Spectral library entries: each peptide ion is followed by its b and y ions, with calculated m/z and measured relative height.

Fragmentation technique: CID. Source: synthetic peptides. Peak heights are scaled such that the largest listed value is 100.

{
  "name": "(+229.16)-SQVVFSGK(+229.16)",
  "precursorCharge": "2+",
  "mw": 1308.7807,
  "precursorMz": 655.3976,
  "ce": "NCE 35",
  "mz": [317.202, 334.202, 376.276, 433.297, 445.261, 497.300, 520.329, 544.329, 643.398, 667.398, 766.466, 790.466, 865.534, 877.498, 934.520, 993.593],
  "ab": [22, 3, 21, 35, 55, 8, 61, 89, 80, 96, 100, 42, 43, 20, 11, 25],
  "assignment": ["b1", "y4²⁺", "y1", "y2", "b2", "y7²⁺", "y3", "b3", "b4", "y4", "y5", "b5", "y6", "b6", "b7", "y7"]
}

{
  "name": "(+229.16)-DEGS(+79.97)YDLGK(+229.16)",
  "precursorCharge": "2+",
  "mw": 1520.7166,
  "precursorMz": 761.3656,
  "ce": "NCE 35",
  "mz": [331.208, 345.197, 376.276, 433.297, 474.240, 524.749, 531.261, 546.381, 589.271, 661.408, 698.260, 824.472, 861.323, 976.350, 991.470, 1048.491, 1089.434, 1146.455, 1177.534],
  "ab": [1, 23, 19, 20, 18, 1, 7, 100, 2, 17, 22, 47, 2, 35, 11, 8, 9, 5, 5],
  "assignment": ["y4²⁺", "b1", "y1", "y2", "b2", "y7²⁺", "b3", "y3", "y8²⁺", "y4", "b4", "y5", "b5", "b6", "y6", "y7", "b7", "b8", "y8"]
}

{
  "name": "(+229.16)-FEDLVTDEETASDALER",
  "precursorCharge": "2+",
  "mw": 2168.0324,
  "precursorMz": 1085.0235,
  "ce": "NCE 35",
  "mz": [377.239, 417.246, 488.283, 506.281, 603.310, 621.308, 690.342, 734.392, 761.379, 832.386, 833.461, 862.427, 934.508, 991.469, 1049.535, 1120.512, 1178.578, 1235.539, 1307.620, 1336.586, 1408.668, 1435.655, 1479.705, 1548.739, 1566.737, 1663.766, 1681.764, 1752.801, 1792.808, 1865.885, 1994.928],
  "ab": [6, 1, 43, 15, 4, 100, 6, 33, 7, 2, 45, 19, 10, 15, 69, 65, 13, 17, 17, 38, 6, 18, 5, 56, 2, 14, 27, 3, 6, 3, 7],
  "assignment": ["b1", "y3", "y4", "b2", "y5", "b3", "y6", "b4", "y7", "y15²⁺", "b5", "y8", "b6", "y9", "b7", "y10", "b8", "y11", "b9", "y12", "b10", "y13", "b11", "y14", "b12", "y15", "b13", "b14", "y16", "b15", "b16"]
}

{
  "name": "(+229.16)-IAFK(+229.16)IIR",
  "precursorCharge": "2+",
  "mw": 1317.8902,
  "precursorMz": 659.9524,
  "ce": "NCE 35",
  "mz": [288.203, 343.254, 401.287, 414.291, 453.310, 459.812, 488.829, 516.354, 561.360, 572.897, 758.545, 905.613, 918.618, 976.651, 1031.702, 1144.786],
  "ab": [4, 42, 7, 22, 3, 30, 14, 49, 15, 68, 14, 28, 15, 100, 23, 55],
  "assignment": ["y2", "b1", "y3", "b2", "y5²⁺", "b4²⁺", "y6²⁺", "b5²⁺", "b3", "b6²⁺", "y4", "y5", "b4", "y6", "b5", "b6"]
}

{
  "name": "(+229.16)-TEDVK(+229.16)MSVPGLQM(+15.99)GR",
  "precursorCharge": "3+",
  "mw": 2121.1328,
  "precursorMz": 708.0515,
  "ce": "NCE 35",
  "mz": [516.310, 575.287, 581.831, 620.318, 625.347, 674.881, 677.340, 774.393, 872.489, 873.461, 896.468, 974.518],
  "ab": [17, 58, 8, 8, 33, 100, 25, 100, 8, 17, 17, 17],
  "assignment": ["b5²⁺", "b3", "b6²⁺", "y5", "b7²⁺", "b8²⁺", "y6", "y7", "b12²⁺", "y8", "y14²⁺", "b14²⁺"]
}

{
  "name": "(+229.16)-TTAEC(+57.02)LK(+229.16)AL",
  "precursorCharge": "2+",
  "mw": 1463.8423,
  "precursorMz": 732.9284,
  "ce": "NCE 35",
  "mz": [331.218, 417.259, 432.266, 481.781, 503.303, 517.299, 560.397, 631.863, 632.345, 667.381, 673.481, 792.376, 833.512, 905.460, 962.554, 1033.591, 1134.639, 1262.718],
  "ab": [13, 4, 14, 4, 13, 3, 28, 81, 58, 100, 39, 11, 21, 8, 13, 16, 25, 2],
  "assignment": ["b1", "y5²⁺", "b2", "y6²⁺", "b3", "y7²⁺", "y3", "b7²⁺", "b4", "b8²⁺", "y4", "b5", "y5", "b6", "y6", "y7", "y8", "b7"]
}

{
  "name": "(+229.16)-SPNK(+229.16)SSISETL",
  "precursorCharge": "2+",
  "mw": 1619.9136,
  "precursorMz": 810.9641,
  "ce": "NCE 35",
  "mz": [317.202, 486.798, 528.298, 530.314, 586.856, 630.372, 652.867, 694.893, 736.372, 745.417, 885.556, 972.588, 1059.620, 1093.630, 1172.704, 1304.726, 1388.779],
  "ab": [10, 7, 2, 23, 25, 25, 6, 100, 13, 58, 2, 1, 2, 2, 3, 20, 1],
  "assignment": ["b1", "b5²⁺", "b3", "b6²⁺", "b7²⁺", "b8²⁺", "y10²⁺", "b9²⁺", "y7", "b10²⁺", "b4", "b5", "b6", "y8", "b7", "y10", "b9"]
}

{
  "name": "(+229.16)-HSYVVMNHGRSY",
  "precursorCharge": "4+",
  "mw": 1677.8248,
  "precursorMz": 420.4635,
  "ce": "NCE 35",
  "mz": [182.081, 184.118, 227.634, 269.113, 309.166, 310.151, 321.820, 354.843, 358.700, 367.229, 399.873, 408.234, 409.198, 425.214, 432.693, 438.208, 454.261, 470.914, 473.755, 482.236, 499.924, 530.776, 531.761, 599.305, 613.293, 617.324, 619.295, 656.809, 716.393, 733.338, 815.461],
  "ab": [12, 5, 5, 2, 18, 15, 2, 5, 22, 40, 40, 25, 22, 2, 15, 5, 15, 8, 18, 90, 32, 8, 100, 2, 12, 10, 8, 5, 5, 5, 2],
  "assignment": ["y1", "b1²⁺", "b2²⁺", "y2", "b3²⁺", "y5²⁺", "y8³⁺", "y9³⁺", "b4²⁺", "b1", "b8³⁺", "b5²⁺", "y10³⁺", "y3", "y7²⁺", "y11³⁺", "b2", "b10³⁺", "b6²⁺", "y4", "b11³⁺", "b7²⁺", "y9²⁺", "b8²⁺", "y10²⁺", "b3", "y5", "y11²⁺", "b4", "y6", "b5"]
}

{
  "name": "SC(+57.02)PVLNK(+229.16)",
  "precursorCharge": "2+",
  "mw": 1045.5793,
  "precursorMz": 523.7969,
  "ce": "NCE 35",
  "mz": [248.070, 345.123, 376.276, 400.266, 444.191, 480.281, 490.319, 557.275, 603.403, 671.318, 702.471, 799.524],
  "ab": [10, 1, 7, 100, 8, 2, 18, 9, 15, 3, 2, 27],
  "assignment": ["b2", "b3", "y1", "y5²⁺", "b4", "y6²⁺", "y2", "b5", "y3", "b6", "y4", "y5"]
}

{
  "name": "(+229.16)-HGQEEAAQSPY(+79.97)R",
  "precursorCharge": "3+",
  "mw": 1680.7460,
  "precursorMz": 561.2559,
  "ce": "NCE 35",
  "mz": [175.119, 258.104, 276.658, 301.620, 341.180, 365.650, 367.229, 401.168, 405.701, 418.149, 424.251, 436.687, 441.219, 476.738, 501.208, 515.201, 540.767, 552.309, 584.283, 602.233, 629.759, 632.810, 658.269, 681.352, 730.292, 754.324, 801.329, 810.394, 872.366, 881.431, 952.469],
  "ab": [2, 2, 3, 2, 5, 3, 2, 3, 24, 3, 2, 2, 50, 33, 5, 33, 47, 100, 24, 42, 1, 1, 2, 3, 5, 2, 9, 3, 3, 6, 8],
  "assignment": ["y1", "y3²⁺", "b3²⁺", "y4²⁺", "b4²⁺", "y5²⁺", "b1", "y6²⁺", "b5²⁺", "y2", "b2", "y7²⁺", "b6²⁺", "b7²⁺", "y8²⁺", "y3", "b8²⁺", "b3", "b9²⁺", "y4", "y10²⁺", "b10²⁺", "y11²⁺", "b4", "y5", "b11²⁺", "y6", "b5", "y7", "b6", "b7"]
}

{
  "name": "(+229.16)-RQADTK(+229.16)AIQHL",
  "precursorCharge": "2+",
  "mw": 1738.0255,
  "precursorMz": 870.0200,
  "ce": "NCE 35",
  "mz": [269.161, 386.271, 397.219, 510.303, 514.330, 579.853, 581.341, 585.367, 615.372, 671.914, 700.394, 735.943, 801.442, 804.473, 938.598, 1039.646, 1154.673, 1158.700, 1225.710, 1229.737, 1342.821, 1353.769, 1470.879],
  "ab": [2, 7, 2, 2, 1, 3, 3, 3, 7, 12, 100, 47, 2, 78, 2, 79, 3, 3, 1, 3, 9, 3, 9],
  "assignment": ["y2", "b1", "y3", "y4", "b2", "b6²⁺", "y5", "b3", "b7²⁺", "b8²⁺", "b4", "b9²⁺", "b5", "b10²⁺", "y6", "y7", "y8", "b6", "y9", "b7", "b8", "y10", "b9"]
}